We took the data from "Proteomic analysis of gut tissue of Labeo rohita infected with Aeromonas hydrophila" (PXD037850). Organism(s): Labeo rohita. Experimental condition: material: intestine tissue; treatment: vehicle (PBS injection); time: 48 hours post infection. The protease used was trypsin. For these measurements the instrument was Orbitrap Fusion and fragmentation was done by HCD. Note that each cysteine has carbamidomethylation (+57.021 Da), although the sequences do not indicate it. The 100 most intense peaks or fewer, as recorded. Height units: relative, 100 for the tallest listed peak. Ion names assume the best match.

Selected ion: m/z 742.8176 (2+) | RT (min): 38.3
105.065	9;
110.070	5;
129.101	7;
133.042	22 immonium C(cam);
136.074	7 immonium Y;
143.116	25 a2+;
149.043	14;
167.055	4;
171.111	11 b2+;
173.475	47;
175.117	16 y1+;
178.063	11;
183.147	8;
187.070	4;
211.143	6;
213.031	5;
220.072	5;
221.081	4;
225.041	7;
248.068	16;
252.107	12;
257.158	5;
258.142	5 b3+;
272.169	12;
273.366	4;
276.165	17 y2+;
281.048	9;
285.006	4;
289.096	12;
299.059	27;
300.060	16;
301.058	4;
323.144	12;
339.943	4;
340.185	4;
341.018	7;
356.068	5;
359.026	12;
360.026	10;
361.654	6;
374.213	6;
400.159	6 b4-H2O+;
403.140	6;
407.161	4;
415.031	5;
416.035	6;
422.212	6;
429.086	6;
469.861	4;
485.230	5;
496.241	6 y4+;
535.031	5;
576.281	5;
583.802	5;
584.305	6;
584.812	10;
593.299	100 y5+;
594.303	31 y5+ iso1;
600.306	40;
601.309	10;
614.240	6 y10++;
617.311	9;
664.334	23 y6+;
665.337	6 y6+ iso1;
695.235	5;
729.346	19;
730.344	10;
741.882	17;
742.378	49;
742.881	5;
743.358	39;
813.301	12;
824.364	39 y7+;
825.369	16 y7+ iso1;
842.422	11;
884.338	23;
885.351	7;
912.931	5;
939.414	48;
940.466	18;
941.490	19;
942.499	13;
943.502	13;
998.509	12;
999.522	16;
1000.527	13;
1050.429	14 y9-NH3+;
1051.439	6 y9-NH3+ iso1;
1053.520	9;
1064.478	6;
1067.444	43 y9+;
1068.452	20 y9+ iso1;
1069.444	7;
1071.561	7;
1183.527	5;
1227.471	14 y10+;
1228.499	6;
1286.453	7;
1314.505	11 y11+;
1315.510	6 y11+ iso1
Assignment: GLSCQDCAPGYTR [99%]
PTMs: only the fixed ones
Molecular formula: C59H93N19O22S2
Mass error: +1.5 ppm
Bond coverage: 9 of 12